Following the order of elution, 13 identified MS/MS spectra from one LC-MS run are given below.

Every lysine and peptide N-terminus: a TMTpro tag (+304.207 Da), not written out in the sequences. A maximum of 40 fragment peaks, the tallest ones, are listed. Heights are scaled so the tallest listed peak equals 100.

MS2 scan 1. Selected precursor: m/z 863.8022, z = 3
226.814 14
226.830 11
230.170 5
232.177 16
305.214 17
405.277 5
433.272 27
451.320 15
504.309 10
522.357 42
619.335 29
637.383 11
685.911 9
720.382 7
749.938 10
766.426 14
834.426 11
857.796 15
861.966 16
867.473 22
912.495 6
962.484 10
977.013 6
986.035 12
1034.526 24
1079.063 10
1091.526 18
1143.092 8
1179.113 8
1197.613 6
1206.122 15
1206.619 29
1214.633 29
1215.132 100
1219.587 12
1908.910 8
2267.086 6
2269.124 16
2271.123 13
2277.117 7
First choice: QADTNQEQAKTEDAK [0.99]
Mass error: -0.6 ppm
Share of listed intensity explained: 55%
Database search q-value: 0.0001
Observed mass: 2588.385 Da
Ion assignments: 451.320: y1; 522.357: y2; 637.383: y3; 766.426: y4; 867.473: y5; 685.911: y7++; 749.938: y8++; 986.035: y12++; 1079.063: y14++; 433.272: b1; 504.309: b2; 619.335: b3; 720.382: b4; 834.426: b5; 962.484: b6; 1091.526: b7; 1219.587: b8; 861.966: b10++; 912.495: b11++; 977.013: b12++; 1034.526: b13++; 405.277: a1; 857.796: precursor-H2O+++; 305.214: whole tag

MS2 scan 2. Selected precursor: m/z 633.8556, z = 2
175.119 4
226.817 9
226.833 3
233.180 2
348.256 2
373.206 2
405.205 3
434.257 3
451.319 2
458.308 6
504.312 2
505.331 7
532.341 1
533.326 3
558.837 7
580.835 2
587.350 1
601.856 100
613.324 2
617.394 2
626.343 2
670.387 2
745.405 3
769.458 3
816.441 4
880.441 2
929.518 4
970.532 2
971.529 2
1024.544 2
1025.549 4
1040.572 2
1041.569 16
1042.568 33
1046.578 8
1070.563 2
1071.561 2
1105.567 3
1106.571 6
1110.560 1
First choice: EVM(ox)EALVR [0.90]
Mass error: -0.6 ppm
Share of listed intensity explained: 52%
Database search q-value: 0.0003
Observed mass: 1265.697 Da
Ion assignments: 175.119: y1; 458.308: y4; 587.350: y5; 434.257: b1; 533.326: b2; 880.441: b5; 670.387: y6-CH4SO; 769.458: y7-CH4SO; 745.405: b4-CH4SO; 816.441: b5-CH4SO; 505.331: a2; 601.856: precursor-CH4SO++

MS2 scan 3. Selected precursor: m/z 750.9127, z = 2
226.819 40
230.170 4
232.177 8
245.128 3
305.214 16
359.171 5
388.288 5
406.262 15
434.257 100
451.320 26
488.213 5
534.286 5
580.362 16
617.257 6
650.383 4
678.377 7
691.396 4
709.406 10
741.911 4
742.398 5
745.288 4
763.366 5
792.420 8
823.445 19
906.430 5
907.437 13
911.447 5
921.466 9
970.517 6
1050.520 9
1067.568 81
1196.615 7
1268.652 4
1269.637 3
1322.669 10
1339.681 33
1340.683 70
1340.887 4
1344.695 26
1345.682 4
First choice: EPFNEEK [0.99]
Mass error: -0.6 ppm
Share of listed intensity explained: 58%
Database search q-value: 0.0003
Observed mass: 1499.811 Da
Ion assignments: 451.320: y1; 580.362: y2; 709.406: y3; 823.445: y4; 970.517: y5; 1067.568: y6; 534.286: y6++; 434.257: b1; 678.377: b3; 792.420: b4; 921.466: b5; 691.396: y3-H2O; 406.262: a1; 650.383: a3; 741.911: precursor-H2O++; 742.398: precursor-NH3++; 245.128: PF internal; 359.171: PFN internal; 488.213: PFNE internal; 617.257: PFNEE internal; 305.214: whole tag

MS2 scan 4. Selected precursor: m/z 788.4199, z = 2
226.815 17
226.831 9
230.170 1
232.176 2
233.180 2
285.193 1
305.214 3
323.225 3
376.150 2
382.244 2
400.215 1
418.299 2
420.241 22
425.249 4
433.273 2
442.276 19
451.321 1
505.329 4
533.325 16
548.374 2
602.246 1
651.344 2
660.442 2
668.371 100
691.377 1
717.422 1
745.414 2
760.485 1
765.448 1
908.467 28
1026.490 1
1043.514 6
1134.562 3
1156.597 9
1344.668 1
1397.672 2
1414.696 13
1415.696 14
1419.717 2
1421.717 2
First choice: DIPYDPEPIGR [0.90]
Mass error: -0.8 ppm
Share of listed intensity explained: 71%
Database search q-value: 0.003
Observed mass: 1574.825 Da
Ion assignments: 442.276: y4; 668.371: y6; 1043.514: y9; 1156.597: y10; 420.241: b1; 533.325: b2; 908.467: b5; 1134.562: b7; 425.249: y4-NH3; 651.344: y6-NH3; 1026.490: y9-NH3; 505.329: a2; 376.150: PYD internal; 602.246: PYDPE internal; 305.214: whole tag

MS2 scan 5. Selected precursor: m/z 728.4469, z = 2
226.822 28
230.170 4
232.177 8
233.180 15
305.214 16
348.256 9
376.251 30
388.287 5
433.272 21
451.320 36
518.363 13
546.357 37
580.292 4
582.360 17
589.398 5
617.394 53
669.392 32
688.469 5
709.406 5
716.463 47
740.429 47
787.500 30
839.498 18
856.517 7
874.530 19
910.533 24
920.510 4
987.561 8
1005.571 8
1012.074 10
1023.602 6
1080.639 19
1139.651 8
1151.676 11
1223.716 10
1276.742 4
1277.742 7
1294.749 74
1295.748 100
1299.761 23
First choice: AGLAVASMK [0.99]
Mass error: +1.1 ppm
Share of listed intensity explained: 61%
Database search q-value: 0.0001
Observed mass: 1454.879 Da
Ion assignments: 451.320: y1; 582.360: y2; 669.392: y3; 740.429: y4; 839.498: y5; 910.533: y6; 1080.639: y8; 376.251: b1; 433.272: b2; 546.357: b3; 617.394: b4; 716.463: b5; 787.500: b6; 874.530: b7; 1005.571: b8; 856.517: b7-H2O; 987.561: b8-H2O; 348.256: a1; 518.363: a3; 589.398: a4; 688.469: a5; 305.214: whole tag

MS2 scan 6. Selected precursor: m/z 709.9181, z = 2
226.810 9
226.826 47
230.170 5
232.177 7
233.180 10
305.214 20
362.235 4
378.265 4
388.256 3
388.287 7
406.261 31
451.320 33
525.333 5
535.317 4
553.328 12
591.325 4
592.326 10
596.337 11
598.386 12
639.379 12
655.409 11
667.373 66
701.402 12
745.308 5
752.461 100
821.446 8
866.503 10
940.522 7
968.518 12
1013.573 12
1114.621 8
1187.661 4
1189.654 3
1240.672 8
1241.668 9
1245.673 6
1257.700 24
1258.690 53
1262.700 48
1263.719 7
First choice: TFNPGFK [0.99]
Mass error: +0.1 ppm
Share of listed intensity explained: 56%
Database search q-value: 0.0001
Observed mass: 1417.822 Da
Ion assignments: 451.320: y1; 598.386: y2; 655.409: y3; 752.461: y4; 866.503: y5; 1013.573: y6; 406.261: b1; 553.328: b2; 667.373: b3; 821.446: b5; 968.518: b6; 535.317: b2-H2O; 378.265: a1; 525.333: a2; 639.379: a3; 940.522: a6; 701.402: precursor-NH3++; 305.214: whole tag

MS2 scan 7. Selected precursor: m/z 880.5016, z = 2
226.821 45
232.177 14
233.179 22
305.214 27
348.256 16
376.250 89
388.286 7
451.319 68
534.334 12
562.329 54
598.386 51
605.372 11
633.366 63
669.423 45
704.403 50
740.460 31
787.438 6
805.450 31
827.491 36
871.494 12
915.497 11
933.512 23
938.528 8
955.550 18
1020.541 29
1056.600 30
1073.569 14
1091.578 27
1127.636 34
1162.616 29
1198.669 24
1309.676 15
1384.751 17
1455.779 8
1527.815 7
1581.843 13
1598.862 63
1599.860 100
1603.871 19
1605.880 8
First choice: AWAATQSAAFK [0.99]
Mass error: -1.6 ppm
Share of listed intensity explained: 74%
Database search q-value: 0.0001
Observed mass: 1758.989 Da
Ion assignments: 451.319: y1; 598.386: y2; 669.423: y3; 740.460: y4; 827.491: y5; 955.550: y6; 1056.600: y7; 1127.636: y8; 1198.669: y9; 1384.751: y10; 376.250: b1; 562.329: b2; 633.366: b3; 704.403: b4; 805.450: b5; 933.512: b6; 1020.541: b7; 1091.578: b8; 1162.616: b9; 1309.676: b10; 938.528: y6-NH3; 787.438: b5-H2O; 915.497: b6-H2O; 1073.569: b8-H2O; 348.256: a1; 534.334: a2; 605.372: a3; 871.494: precursor-H2O++; 305.214: whole tag

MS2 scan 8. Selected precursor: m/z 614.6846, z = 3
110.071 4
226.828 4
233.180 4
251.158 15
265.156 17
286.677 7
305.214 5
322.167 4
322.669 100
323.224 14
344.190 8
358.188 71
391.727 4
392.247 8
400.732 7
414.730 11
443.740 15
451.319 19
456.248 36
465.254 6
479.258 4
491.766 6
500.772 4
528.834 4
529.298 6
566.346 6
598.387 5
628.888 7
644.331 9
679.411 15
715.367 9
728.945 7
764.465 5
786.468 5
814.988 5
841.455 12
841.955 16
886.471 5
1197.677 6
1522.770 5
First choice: RFYDAVSTFK [0.90]
Mass error: -0.7 ppm
Share of listed intensity explained: 11%
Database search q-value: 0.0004
Observed mass: 1841.032 Da
Ion assignments: 451.319: y1; 598.387: y2; 786.468: y4; 886.471: b4; 443.740: b4++; 479.258: b5++; 305.214: whole tag

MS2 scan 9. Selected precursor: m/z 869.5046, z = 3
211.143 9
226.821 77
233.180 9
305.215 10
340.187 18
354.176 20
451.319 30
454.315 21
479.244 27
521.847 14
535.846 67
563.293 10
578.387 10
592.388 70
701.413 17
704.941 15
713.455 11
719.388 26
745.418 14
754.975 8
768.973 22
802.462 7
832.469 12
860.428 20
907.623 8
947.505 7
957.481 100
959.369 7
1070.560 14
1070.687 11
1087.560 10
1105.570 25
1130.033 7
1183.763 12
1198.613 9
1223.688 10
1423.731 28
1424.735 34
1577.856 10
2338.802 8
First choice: KVAYLPQQLPPAEGMTVR [0.90]
Mass error: +0.3 ppm
Share of listed intensity explained: 60%
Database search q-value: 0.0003
Observed mass: 2605.492 Da
Ion assignments: 563.293: y5; 860.428: y8; 957.481: y9; 479.244: y9++; 1070.560: y10; 1198.613: y11; 1423.731: y13; 907.623: b3; 454.315: b3++; 1070.687: b4; 535.846: b4++; 1183.763: b5; 592.388: b5++; 704.941: b7++; 768.973: b8++; 211.143: LP internal; 354.176: PQQ internal; 305.215: whole tag; 1424.735: y13 isotope

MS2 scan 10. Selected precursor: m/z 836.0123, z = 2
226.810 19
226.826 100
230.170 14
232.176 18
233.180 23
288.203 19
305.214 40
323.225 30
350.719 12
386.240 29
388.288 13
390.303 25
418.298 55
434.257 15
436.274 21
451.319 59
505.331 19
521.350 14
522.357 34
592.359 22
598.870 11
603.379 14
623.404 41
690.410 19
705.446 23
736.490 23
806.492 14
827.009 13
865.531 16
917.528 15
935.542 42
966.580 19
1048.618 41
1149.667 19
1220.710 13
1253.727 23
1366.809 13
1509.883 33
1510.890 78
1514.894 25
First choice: LSSLTELTAK [0.99]
Mass error: -0.6 ppm
Share of listed intensity explained: 52%
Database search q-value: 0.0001
Observed mass: 1670.010 Da
Ion assignments: 451.319: y1; 522.357: y2; 623.404: y3; 736.490: y4; 865.531: y5; 966.580: y6; 1253.727: y9; 418.298: b1; 505.331: b2; 592.359: b3; 705.446: b4; 806.492: b5; 935.542: b6; 1048.618: b7; 1149.667: b8; 1220.710: b9; 917.528: b6-H2O; 390.303: a1; 827.009: precursor-H2O++; 305.214: whole tag

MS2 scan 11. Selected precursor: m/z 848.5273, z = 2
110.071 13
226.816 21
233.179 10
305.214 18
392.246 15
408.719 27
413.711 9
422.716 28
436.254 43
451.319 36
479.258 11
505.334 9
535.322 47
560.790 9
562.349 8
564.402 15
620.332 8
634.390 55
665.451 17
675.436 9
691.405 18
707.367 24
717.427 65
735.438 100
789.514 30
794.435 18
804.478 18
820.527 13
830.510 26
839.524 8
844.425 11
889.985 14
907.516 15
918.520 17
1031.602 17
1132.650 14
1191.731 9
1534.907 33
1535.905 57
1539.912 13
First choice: SLGLENLTLK [0.99]
Mass error: -1.6 ppm
Share of listed intensity explained: 23%
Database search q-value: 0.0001
Observed mass: 1695.040 Da
Ion assignments: 451.319: y1; 564.402: y2; 665.451: y3; 1191.731: y8; 392.246: b1; 505.334: b2; 562.349: b3; 675.436: b4; 804.478: b5; 918.520: b6; 1031.602: b7; 1132.650: b8; 839.524: precursor-H2O++; 305.214: whole tag

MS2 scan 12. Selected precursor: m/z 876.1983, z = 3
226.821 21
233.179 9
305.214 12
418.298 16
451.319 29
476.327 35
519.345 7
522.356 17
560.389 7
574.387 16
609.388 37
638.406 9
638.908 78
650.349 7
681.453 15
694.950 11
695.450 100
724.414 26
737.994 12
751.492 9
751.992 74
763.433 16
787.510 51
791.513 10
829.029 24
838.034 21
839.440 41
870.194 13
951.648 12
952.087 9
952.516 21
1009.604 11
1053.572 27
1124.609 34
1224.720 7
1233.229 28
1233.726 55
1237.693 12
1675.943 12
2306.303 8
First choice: LTKPVELIATLDDSAK [0.99]
Mass error: -1.7 ppm
Share of listed intensity explained: 77%
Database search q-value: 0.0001
Observed mass: 2625.573 Da
Ion assignments: 451.319: y1; 522.356: y2; 609.388: y3; 724.414: y4; 839.440: y5; 952.516: y6; 1053.572: y7; 1124.609: y8; 1237.693: y9; 1675.943: y13; 418.298: b1; 519.345: b2; 951.648: b3; 476.327: b3++; 574.387: b5++; 638.908: b6++; 695.450: b7++; 751.992: b8++; 787.510: b9++; 838.034: b10++; 952.087: b12++; 1009.604: b13++; 829.029: b10-H2O++; 870.194: precursor-H2O+++; 305.214: whole tag

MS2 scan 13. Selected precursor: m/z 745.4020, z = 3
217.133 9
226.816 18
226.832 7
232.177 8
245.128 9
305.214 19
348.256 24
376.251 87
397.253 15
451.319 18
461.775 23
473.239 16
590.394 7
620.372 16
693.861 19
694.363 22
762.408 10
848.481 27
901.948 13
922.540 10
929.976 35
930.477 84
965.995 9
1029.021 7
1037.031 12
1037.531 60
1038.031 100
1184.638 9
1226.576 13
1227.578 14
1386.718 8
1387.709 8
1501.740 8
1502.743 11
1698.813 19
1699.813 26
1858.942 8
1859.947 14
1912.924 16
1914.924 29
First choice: APFLDMAFDEWRK [0.99]
Mass error: -0.4 ppm
Share of listed intensity explained: 46%
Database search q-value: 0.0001
Observed mass: 2233.184 Da
Ion assignments: 451.319: y1; 397.253: y3++; 922.540: y4; 461.775: y4++; 1184.638: y6; 1386.718: y8; 693.861: y8++; 1501.740: y9; 1858.942: y12; 929.976: y12++; 376.251: b1; 620.372: b3; 848.481: b5; 590.394: y2-NH3; 348.256: a1; 473.239: PFLD internal; 305.214: whole tag; 694.363: y8++ isotope; 1502.743: y9 isotope; 1859.947: y12 isotope

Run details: Digestion of the proteins employed trypsin. The peptides were measured on Orbitrap Fusion Lumos.